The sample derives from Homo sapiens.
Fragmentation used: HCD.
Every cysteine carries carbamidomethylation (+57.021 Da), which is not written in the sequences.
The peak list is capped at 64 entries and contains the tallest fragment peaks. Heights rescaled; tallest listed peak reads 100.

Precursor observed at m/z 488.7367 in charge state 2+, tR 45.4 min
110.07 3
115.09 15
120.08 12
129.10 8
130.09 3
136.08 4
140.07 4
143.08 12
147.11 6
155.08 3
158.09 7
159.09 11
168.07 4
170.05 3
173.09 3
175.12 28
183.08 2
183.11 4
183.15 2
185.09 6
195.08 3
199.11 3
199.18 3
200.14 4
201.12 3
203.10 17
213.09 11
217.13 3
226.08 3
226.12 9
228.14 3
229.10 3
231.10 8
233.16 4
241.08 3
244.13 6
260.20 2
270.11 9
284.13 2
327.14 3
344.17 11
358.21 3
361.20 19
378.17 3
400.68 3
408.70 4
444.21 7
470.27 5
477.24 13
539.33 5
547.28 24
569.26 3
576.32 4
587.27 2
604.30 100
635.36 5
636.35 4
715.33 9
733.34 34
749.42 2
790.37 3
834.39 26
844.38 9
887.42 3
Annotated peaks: 115.09 a2; 143.08 b2; 155.08 internal-AT-H2O; 158.09 y1-NH3; 159.09 imm. W; 173.09 internal-AT; 175.12 y1; 203.10 internal-TE-CO; 213.09 internal-TE-H2O; 226.12 b3-H2O; 231.10 internal-TE; 244.13 b3; 344.17 y2-NH3; 361.20 y2; 408.70 y6-H2O²⁺; 444.21 y7-H2O²⁺; 547.28 y3; 587.27 y4-NH3; 604.30 y4; 715.33 y5-H2O; 733.34 y5; 834.39 y6; 887.42 y7-H2O
Peptide: AATEGWWR (prob. 99%)
Mods: none
Molecular formula: C45H61N13O12
Calculated mass: 975.4563 Da
Precursor mass error: +2.6 ppm
Share of listed intensity explained: 68%
Bonds covered: 6 of 7
Protein match: Protein fuzzy homolog (FUZ, Q9BT04)
Observed mass: 975.459 Da
Order not fixed by the main ion series: none